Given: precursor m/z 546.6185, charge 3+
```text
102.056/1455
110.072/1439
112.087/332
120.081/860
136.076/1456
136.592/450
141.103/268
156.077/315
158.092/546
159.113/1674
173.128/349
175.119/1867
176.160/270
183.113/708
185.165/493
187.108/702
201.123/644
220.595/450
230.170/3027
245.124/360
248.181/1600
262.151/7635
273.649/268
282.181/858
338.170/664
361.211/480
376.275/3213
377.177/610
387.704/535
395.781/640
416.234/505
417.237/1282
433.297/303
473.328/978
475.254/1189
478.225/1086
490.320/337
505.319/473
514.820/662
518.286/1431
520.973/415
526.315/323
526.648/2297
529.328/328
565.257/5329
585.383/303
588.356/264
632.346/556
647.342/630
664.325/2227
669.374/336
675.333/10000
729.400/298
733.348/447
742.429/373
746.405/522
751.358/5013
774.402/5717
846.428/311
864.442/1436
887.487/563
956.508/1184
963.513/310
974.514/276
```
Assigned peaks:
175.119 y1 +R
262.151 y2 +S
377.177 y3 +D
478.225 y4 +T
565.257 y5 +S
664.325 y6 +V
751.358 y7 +S
864.442 y8 +L
963.513 y9 +V
361.211 b1 +(tmt)-M
475.254 b2 +N
675.333 b4 +AE
774.402 b5 +V
887.487 b6 +L
974.514 b7 +S
158.092 y1-17
245.124 y2-17
733.348 y7-18
846.428 y8-18
956.508 b7-18
647.342 a4
746.405 a5
159.113 int(SV-28)
173.128 int(LS-28)
183.113 int(LS-18)
187.108 int(SV)
201.123 int(LS)
102.056 immonium E
112.087 immonium R-17
230.170 cleaved tag
Ranking: {"(tmt)-MNAEVLSVSTDSR": 0.99}
Mods: a TMT 6/10/11-plex tag on the N-terminus; Elemental formula: C64[13C]4H117N18[15N]O25S; Calculated mass: 1636.8293 Da; Precursor mass error: +2.6 ppm; Intensity explained: 69%; From protein: Alkyl hydroperoxide reductase C (E8L03_16885, A0ABX6NP67); Measured neutral mass: 1636.834 Da; Order not shown by the fragments: A3-E4

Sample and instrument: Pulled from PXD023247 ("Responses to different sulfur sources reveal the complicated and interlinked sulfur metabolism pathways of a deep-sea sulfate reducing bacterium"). The material is from Oceanidesulfovibrio marinus. Conditions of this sample: run type: fraction series; strain: CS1; material: cells. Proteins were digested with trypsin. Which instrument and fragmentation? Q Exactive Plus and HCD.